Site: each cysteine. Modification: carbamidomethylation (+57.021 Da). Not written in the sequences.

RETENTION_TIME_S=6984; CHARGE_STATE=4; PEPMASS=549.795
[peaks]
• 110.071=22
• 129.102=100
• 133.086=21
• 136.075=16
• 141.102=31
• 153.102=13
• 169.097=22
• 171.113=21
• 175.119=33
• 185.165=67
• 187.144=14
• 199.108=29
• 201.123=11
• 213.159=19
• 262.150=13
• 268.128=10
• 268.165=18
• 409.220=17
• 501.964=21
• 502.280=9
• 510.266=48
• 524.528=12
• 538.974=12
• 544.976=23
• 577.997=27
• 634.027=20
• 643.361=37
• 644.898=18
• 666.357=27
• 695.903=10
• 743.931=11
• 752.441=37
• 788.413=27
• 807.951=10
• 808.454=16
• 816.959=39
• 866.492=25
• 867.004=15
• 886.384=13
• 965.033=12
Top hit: TPS[Phospho]VVESQKRPLKGVTFSR
Certainty: 0.75
Next best: T[Phospho]PSVVESQKRPLKGVTFSR (confidence 0.20)
Localization is not certain.
Protein match: Uncharacterized protein C2orf74 (C2orf74, A8MZ97) | Residues: 144-162
Assigned peaks under the best match:
171.113 a2
175.119 y1
199.108 b2
201.123 int VT
262.150 y2
268.128 b3-H3PO4
409.220 y3
501.964 y13(3+)
510.266 y4
524.528 y18(4+)
544.976 y14(3+)
577.997 y15(3+)
644.898 y11(2+)
666.357 y6
743.931 y13-NH3(2+)
752.441 y13(2+)
807.951 y14-H2O(2+)
808.454 y14-NH3(2+)
816.959 y14(2+)
866.492 y15(2+)

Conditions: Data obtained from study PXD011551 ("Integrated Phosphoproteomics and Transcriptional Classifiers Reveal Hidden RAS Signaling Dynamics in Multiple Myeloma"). Sample: Homo sapiens. Phosphoproteomics of human multiple myeloma cell lines to study RAS-related signaling. Here two lines, MM.1S and AMO-1, are profiled in three biological replicates each, label-free. Cells lysed in guanidine HCl, trypsin digested, desalted on C18, phosphopeptides enriched by Fe3+-IMAC; nanoLC 3.5 h gradient on C18, Q Exactive Plus, data-dependent HCD, label-free. Conditions of this sample: health: multiple myeloma; strain: AMO-1; extract: phosphopeptide enrichment (Fe3+-IMAC). The protein sample was treated with trypsin for digestion. The mass spectrometer used was Q Exactive Plus, with HCD as the fragmentation method.